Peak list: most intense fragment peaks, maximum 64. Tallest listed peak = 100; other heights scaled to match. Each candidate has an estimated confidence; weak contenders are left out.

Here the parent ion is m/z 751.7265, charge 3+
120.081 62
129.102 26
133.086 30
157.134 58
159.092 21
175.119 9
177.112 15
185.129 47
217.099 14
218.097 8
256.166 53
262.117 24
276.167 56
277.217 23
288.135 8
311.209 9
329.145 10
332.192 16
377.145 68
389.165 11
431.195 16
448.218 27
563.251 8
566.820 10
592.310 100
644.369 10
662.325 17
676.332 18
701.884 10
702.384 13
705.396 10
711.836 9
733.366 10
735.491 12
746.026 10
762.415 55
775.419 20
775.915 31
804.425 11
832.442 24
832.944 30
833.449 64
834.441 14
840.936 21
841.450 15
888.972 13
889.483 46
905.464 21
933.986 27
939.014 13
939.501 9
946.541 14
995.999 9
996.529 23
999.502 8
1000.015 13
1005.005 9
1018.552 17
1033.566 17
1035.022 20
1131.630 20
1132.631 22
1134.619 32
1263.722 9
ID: ALAMWMTWKTSLAGLPYGGAK, near certain, 99%
Modifications: none; Formula: C105H161N25O26S2; Calculated monoisotopic mass: 2252.1486 Da; Precursor mass error: +4.0 ppm; Share of listed intensity explained: 48%; Cleavages seen: 13 of 20; Stretches of unproven order: A1-L2, T7-K9, P16-Y17, G18-K21
Identified fragments: 592.310 -> y6, 833.449 -> y9, 157.134 -> a2, 762.415 -> y8, 256.166 -> b3, 185.129 -> b2, 1134.619 -> y12, 775.915 -> y15(2+) 13C, 832.944 -> y16-17(2+) 13C, 933.986 -> y17(2+), 129.102 -> y1-18, 832.442 -> y16-17(2+), 840.936 -> y16(2+), 159.092 -> imm W, 775.419 -> y15(2+), 1035.022 -> y19(2+), 1033.566 -> y11, 332.192 -> y4, 946.541 -> y10, 389.165 -> AMW internal, 705.396 -> y7, 288.135 -> TW internal, 999.502 -> y18(2+)

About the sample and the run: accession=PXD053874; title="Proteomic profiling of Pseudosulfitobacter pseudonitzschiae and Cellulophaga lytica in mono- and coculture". Organisms in this study: Cellulophaga lytica and Pseudosulfitobacter pseudonitzschiae. Experimental condition: material: cells from agar colonies; medium: RMAR agar (1.2% agar). Proteolysis: trypsin. The fragmentation method was HCD, and the measurements were made on Orbitrap Exploris 480.